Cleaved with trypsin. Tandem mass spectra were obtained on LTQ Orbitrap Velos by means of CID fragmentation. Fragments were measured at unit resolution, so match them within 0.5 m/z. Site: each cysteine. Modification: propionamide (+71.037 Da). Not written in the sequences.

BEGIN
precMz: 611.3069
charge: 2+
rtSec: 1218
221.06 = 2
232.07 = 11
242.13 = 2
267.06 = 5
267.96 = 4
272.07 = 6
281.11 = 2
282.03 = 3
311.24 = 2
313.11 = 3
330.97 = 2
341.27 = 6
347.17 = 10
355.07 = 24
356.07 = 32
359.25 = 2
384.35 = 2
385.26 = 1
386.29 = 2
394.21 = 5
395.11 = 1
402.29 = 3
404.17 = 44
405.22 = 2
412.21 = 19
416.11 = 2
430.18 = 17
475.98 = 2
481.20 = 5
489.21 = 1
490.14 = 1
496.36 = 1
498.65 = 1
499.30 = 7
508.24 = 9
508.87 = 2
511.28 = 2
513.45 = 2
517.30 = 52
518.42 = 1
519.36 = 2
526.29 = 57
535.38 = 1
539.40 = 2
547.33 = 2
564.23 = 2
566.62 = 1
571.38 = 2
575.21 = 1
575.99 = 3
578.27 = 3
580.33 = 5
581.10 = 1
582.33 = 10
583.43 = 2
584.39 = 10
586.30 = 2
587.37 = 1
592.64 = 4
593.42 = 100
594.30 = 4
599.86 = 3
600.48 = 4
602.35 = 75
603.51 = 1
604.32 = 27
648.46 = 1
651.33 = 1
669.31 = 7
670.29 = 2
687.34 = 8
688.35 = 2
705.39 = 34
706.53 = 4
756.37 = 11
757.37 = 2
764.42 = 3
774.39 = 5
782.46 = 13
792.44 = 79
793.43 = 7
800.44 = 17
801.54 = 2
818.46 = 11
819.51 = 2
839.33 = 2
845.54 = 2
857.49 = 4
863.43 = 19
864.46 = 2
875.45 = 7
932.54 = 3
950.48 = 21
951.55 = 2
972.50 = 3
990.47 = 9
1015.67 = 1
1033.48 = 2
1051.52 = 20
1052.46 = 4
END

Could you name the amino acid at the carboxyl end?
Arginine, i.e. R.

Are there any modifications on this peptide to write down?
No, nothing to report.

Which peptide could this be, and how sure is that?
AVTSASTSLGDGR
Est. probability: 99%
Next best: nothing close

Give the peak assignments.
  792.44 y8
  602.35 prec-H2O^2
  526.29 y11^2
  517.30 y5 or b6
  404.17 y4
  705.39 y7
  604.32 y6
  950.48 y10
  1051.52 y11
  412.21 b5-H2O
  863.43 y9
  430.18 b5
  800.44 b9-H2O
  818.46 b9
  232.07 y2
  347.17 y3
  990.47 b11
  687.34 b8-H2O or y7-H2O
  793.43 y8 13C
  875.45 b10
  341.27 b4-H2O
  272.07 b3
  774.39 y8-H2O
  857.49 b10-H2O
  1052.46 y11 13C
  706.53 y7 13C
  972.50 b11-H2O
  932.54 y10-H2O
  402.29 a5
  1033.48 y11-H2O
  864.46 y9 13C
  586.30 y6-H2O
  951.55 y10 13C
  819.51 b9 13C
  801.54 b9-H2O 13C
  405.22 y4 13C

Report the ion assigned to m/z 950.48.
m/z 950.48 is assigned as y10, that is, the last 10 residues (SASTSLGDGR), charge 1+.